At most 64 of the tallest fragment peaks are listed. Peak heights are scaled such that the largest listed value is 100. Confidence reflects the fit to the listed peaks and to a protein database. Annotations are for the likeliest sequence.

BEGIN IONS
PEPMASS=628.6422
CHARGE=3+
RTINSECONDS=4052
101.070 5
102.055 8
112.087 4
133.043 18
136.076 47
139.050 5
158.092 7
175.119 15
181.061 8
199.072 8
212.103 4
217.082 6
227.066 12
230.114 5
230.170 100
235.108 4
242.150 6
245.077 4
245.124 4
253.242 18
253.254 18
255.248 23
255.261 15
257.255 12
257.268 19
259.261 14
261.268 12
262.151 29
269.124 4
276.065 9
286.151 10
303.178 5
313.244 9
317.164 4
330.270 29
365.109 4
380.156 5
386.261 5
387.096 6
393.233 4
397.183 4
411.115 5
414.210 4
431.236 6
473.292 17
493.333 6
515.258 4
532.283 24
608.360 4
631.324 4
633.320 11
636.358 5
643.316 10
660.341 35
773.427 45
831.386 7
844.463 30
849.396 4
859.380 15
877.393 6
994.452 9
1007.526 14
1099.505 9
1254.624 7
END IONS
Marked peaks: y1 +R at 175.119 | y2 +Q at 303.178 | y3 +Q at 431.236 | y4 +T at 532.283 | y5 +Q at 660.341 | y6 +L at 773.427 | y7 +A at 844.463 | y8 +Y at 1007.526 | b2 +ED at 245.077 | b5 +C(cam)DK(tmt) at 877.393 | y1-17 at 158.092 | y2-17 at 286.151 | y3-17 at 414.210 | y4-17 at 515.258 | y5-17 at 643.316 | b2-18 at 227.066 | b3-18 at 387.096 | b5-18 at 859.380 | a1 at 102.055 | a2 at 217.082 | a5 at 849.396 | int C(cam)DK(tmt) at 633.320 | int DK(tmt)Y at 636.358 | immonium Q at 101.070 | immonium R-17 at 112.087 | immonium C(cam) at 133.043 | immonium Y at 136.076 | cleaved tag at 230.170
Best candidate: EDC(cam)DK(tmt)YALQTQQR
Estimated probability: 99%
Other possibilities: -
Modifications: carbamidomethylation on C3 and a TMT 6/10/11-plex tag on K5
Elemental formula: C75[13C]4H127N22[15N]O28S
Precursor mass error: +0.1 ppm
Backbone bonds with an ion: 9 of 12
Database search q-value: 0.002
Neutral mass: 1882.905 Da
Residues whose order the peaks leave open: E1-D2, C3-K5

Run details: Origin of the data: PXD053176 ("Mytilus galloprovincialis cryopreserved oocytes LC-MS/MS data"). Biological source: Mytilus galloprovincialis. The study tests how two cryoprotectants, dimethyl sulfoxide and ethylene glycol, affect Mediterranean mussel oocytes, either alone with flash freezing or followed by monitored slow freezing, against seawater controls. Oocytes from four females were split into five treatments. The 20 samples were TMT-labelled and pooled, so each run holds a mix of conditions. The sample: material: oocytes; multiplexed conditions: seawater control, DMSO 1.5 M, ethylene glycol 1.5 M, each cryoprotectant with flash freezing or monitored slow freezing; fraction: 1. Enzyme used for proteolysis: trypsin. The data come from LTQ Orbitrap Elite.